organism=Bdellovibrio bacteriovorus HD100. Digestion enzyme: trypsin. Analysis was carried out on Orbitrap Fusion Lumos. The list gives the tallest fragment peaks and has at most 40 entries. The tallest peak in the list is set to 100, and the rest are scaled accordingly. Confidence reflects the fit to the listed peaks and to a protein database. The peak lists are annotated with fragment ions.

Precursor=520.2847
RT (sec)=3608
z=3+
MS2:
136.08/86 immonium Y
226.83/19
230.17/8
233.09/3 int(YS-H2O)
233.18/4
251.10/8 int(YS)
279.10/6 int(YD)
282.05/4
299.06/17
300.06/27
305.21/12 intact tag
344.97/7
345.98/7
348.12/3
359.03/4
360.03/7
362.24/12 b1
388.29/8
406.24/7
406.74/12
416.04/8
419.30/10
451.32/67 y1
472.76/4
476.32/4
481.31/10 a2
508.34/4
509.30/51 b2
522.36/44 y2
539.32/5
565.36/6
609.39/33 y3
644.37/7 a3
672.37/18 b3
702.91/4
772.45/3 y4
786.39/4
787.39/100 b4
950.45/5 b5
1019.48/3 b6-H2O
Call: (tmtpro)-GFYDYSAK(tmtpro)
Conf.: 99%
Formula: C61[13C]14H109N11[15N]4O20
Theoretical neutral mass: 1557.8324 Da
Backbone bonds with an ion: 7 of 7
Protein match: 3-hydroxybutyryl-CoA dehydrogenase (Bd1850, Q6MM00)
Location: 279-286
Protein's organism: Bdellovibrio bacteriovorus
Neutral mass: 1557.832 Da